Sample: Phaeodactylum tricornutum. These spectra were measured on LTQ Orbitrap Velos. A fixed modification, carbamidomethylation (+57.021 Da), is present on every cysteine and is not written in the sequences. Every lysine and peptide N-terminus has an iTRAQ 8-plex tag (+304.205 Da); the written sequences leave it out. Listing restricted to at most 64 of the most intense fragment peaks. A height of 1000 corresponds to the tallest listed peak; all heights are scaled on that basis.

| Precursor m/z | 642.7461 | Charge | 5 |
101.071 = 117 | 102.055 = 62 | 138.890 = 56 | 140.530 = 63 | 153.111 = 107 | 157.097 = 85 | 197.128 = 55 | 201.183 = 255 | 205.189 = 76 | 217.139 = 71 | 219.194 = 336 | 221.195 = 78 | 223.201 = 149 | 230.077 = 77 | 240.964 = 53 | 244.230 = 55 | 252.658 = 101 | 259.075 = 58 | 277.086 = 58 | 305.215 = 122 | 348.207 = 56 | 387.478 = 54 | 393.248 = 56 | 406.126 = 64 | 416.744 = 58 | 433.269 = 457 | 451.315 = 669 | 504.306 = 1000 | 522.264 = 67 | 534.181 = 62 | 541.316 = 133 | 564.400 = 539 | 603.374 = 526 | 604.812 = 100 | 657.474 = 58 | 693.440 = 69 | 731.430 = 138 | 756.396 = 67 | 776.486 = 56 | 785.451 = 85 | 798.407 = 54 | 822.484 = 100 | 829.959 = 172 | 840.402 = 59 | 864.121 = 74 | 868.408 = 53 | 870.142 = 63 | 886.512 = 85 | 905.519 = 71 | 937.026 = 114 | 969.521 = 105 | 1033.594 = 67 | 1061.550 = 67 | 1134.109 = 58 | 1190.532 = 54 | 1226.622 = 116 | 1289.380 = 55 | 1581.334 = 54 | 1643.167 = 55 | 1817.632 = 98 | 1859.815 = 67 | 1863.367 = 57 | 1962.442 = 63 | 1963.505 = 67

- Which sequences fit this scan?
  1) QAVQTDNFETLKEQM(ox)EELK	0.99

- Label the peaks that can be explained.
  504.31 b_2, 451.32 y_1, 564.40 y_2, 603.37 b_3, 433.27 b_1, 829.96 y_8^2, 731.43 b_4, 305.22 whole tag, 101.07 immonium Q, 1226.62 y_7, 937.03 y_10^2, 969.52 y_5, 604.81 y_7-H2O^2, 822.48 y_4, 886.51 y_9^2, 230.08 internal-DN, 905.52 y_5-CH4SO, 693.44 y_3, 522.26 y_16^5, 1061.55 b_7, 406.13 internal-M(ox)EE, 534.18 internal-EQM(ox)E, 102.06 immonium E, 259.08 internal-M(ox)E-H2O, 277.09 internal-M(ox)E, 776.49 internal-ETLK